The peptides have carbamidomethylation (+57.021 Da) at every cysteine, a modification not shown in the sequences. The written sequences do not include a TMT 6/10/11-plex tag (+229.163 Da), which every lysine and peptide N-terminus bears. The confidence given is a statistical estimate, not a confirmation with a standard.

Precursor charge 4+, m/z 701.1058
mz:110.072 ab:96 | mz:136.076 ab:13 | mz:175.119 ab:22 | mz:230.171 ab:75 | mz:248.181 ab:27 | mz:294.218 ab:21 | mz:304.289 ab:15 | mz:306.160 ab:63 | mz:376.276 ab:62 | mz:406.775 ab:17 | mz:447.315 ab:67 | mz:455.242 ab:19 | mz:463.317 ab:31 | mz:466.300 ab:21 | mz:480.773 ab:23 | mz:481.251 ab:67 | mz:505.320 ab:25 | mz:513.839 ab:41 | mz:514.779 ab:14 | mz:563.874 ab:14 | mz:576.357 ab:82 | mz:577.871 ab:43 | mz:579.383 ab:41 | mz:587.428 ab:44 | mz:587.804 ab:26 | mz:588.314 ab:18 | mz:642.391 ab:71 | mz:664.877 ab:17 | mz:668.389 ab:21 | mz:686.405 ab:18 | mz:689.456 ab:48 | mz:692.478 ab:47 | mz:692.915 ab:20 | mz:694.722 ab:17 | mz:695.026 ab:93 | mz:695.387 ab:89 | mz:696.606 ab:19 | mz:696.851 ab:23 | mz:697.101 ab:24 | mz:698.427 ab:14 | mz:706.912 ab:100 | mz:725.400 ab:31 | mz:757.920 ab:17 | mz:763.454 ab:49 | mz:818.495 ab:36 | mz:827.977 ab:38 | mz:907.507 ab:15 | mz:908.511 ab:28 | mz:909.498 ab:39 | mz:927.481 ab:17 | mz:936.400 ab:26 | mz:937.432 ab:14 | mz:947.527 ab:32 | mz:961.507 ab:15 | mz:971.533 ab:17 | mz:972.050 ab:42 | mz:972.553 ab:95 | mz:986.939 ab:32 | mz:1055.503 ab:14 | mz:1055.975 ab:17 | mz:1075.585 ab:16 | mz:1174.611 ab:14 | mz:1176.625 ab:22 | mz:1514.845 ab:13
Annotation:
175.119  y1+
306.160  y2+
936.400  y13++
986.939  y14++
466.300  b2+
579.383  b3+
692.478  b4+
696.606  parent-H2O++++
696.851  parent-NH3++++
110.072  H immonium
230.171  tag ion
697.101  parent-NH3++++ M+1
Interpretation: HVLIHTGEKPFECDVCDMR, 90%
Modified residues: only the fixed ones
Monoisotopic mass: 2800.3865 Da
Share of listed intensity explained: 22%
Bonds covered: 7 of 18
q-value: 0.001
Taxon: Rattus norvegicus
Observed mass: 2800.394 Da
Residues the ladder does not order: H1-V2, G7-D17

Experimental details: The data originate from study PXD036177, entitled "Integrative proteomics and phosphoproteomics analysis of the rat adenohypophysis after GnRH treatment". The biological material was derived from Rattus norvegicus. Sample details: material: adenohypophysis; multiplexed conditions: negative control and GnRH (gonadorelin) treated. Proteolysis: trypsin. Instrument = Q Exactive HF; fragmentation = HCD.